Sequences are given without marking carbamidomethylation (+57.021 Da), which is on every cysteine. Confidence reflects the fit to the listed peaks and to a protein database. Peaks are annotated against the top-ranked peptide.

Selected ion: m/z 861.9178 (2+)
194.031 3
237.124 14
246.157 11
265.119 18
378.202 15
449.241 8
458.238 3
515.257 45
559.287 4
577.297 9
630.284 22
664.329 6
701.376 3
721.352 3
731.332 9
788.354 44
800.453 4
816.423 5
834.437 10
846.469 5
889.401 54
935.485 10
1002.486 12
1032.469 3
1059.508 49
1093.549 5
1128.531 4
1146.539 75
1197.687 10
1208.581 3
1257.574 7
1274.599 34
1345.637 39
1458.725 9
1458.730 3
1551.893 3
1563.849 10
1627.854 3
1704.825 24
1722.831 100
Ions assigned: y2 246.157; y4 458.238; y5 515.257; y6 630.284; y7 731.332; y8 788.354; y9 889.401; y10 1002.486; y11 1059.508; y12 1146.539; y13 1274.599; y14 1345.637; y15 1458.725; b2 265.119; b3 378.202; b4 449.241; b5 577.297; b6 664.329; b7 721.352; b8 834.437; b9 935.485; b11 1093.549; b12 1208.581; y12-H2O 1128.531; y13-NH3 1257.574; b5-H2O 559.287; b8-H2O 816.423; a2 237.124; prec 1722.831
Possible sequences:
1. TYLAQSGLTGTDGPDAR (near certain, 99%)
Modified residues: none
Theoretical neutral mass: 1721.8220 Da
Intensity explained: 90%
Bonds covered: 13 of 16
Protein: Membrane protein insertase YidC (yidC, A0A1T2YXB3)
Residues: 130-146
Taxon: Pseudomonas fluorescens
Neutral mass: 1721.821 Da
Order not shown by the fragments: T1-Y2, P14-D15, A16-R17

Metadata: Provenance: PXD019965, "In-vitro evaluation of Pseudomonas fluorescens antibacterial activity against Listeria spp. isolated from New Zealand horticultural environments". Taxonomy: Pseudomonas fluorescens. The sample: material: cells; medium: BHI broth; time: 24 h growth; extract: whole-cell lysate, tryptic digest. The peptides come from proteins digested with trypsin. Instrument used: TripleTOF 6600.